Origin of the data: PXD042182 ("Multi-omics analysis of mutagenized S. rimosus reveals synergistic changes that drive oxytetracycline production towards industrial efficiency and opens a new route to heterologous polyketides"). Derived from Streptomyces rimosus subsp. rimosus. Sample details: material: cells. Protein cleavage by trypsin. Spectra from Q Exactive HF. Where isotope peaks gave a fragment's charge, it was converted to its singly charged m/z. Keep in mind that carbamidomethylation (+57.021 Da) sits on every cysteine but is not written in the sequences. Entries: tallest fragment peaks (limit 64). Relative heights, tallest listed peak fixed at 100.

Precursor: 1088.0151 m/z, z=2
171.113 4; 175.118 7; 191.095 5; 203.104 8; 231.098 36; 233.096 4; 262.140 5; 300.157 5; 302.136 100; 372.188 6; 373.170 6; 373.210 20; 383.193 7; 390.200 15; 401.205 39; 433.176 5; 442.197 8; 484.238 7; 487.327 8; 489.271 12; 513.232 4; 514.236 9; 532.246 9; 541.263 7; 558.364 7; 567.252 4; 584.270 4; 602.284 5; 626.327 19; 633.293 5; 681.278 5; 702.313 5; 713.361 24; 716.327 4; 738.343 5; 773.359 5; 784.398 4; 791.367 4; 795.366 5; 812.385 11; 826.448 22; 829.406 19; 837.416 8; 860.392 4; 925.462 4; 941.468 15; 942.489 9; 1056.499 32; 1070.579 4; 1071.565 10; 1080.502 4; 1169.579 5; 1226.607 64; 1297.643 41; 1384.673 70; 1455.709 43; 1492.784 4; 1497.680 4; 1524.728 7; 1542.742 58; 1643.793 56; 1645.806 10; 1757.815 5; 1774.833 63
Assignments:
302.136 → b3
1384.673 → y13
1226.607 → y11
1774.833 → y17
1542.742 → y15
1643.793 → y16
1455.709 → y14
1297.643 → y12
401.205 → b4
231.098 → b2
1056.499 → y9
713.361 → y6
826.448 → y7
373.210 → a4
626.327 → y5
941.468 → y8
390.200 → y3
489.271 → y4
514.236 → b5-H2O
532.246 → b5
203.104 → a2
383.193 → b4-H2O
1524.728 → y15-H2O
372.188 → y3-H2O
373.170 → y3-NH3
1757.815 → y17-NH3
262.140 → y2
773.359 → b8-H2O
1169.579 → y10
633.293 → b6
702.313 → b7-H2O
300.157 → int(EAV)
860.392 → b9-H2O
233.096 → int(MT)
171.113 → int(AV)
791.367 → b8
Best match: TEAVMTSASAGIDDLSHVQDK
Certainty: 99%
Formula: C89H147N25O36S; Theoretical neutral mass: 2174.0161 Da; Precursor error: -0.2 ppm; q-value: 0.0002; Source protein: ATP-binding protein (SRIMR7_11490, A0ABY3YXI4); Protein's organism: Streptomyces rimosus